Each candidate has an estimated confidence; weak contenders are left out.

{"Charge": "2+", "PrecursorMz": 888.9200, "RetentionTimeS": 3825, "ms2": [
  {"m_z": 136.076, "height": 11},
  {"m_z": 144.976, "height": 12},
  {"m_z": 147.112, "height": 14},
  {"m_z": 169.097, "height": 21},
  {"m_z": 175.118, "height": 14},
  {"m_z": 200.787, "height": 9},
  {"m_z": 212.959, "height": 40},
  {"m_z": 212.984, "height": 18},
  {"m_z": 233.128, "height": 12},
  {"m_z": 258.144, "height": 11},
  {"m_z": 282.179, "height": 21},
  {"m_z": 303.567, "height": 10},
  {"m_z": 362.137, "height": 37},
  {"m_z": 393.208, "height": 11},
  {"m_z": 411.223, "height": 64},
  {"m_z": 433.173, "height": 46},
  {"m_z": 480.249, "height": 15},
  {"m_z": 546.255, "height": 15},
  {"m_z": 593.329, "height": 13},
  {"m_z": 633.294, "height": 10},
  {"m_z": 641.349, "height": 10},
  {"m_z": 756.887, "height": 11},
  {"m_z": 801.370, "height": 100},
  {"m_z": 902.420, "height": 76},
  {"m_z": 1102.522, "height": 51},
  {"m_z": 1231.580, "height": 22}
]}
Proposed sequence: C[+47.9847]IPALESITPANEDQK
Conf.: very likely
Lower-ranked matches: none found
PTMs: trioxidation on C1; Chemical formula: C73H121N19O30S; Calculated monoisotopic mass: 1775.8247 Da; Precursor mass error: +0.4 ppm; Matched intensity: 74%; Backbone bonds with an ion: 9 of 15; Observed mass: 1775.825 Da; Residues whose order the peaks leave open: C1-I2, S7-I8, P10-A11, N12-Q15
Matched peaks: 147.11 (y1) | 633.29 (y5) | 801.37 (y7) | 902.42 (y8) | 1102.52 (y10) | 1231.58 (y11) | 756.89 (y14^2) | 362.14 (b3) | 433.17 (b4) | 546.26 (b5) | 258.14 (y2-17) | 169.10 (internal PA) | 282.18 (internal IPA) | 411.22 (internal PALE)

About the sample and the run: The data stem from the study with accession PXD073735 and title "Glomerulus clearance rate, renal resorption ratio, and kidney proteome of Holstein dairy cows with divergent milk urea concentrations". Taxonomy: Bos taurus. Sample details: strain: German Holstein; material: kidney cortex and medulla; medium: total mixed ration, 15% crude protein. Proteins were proteolysed with trypsin. The data come from Q Exactive HF.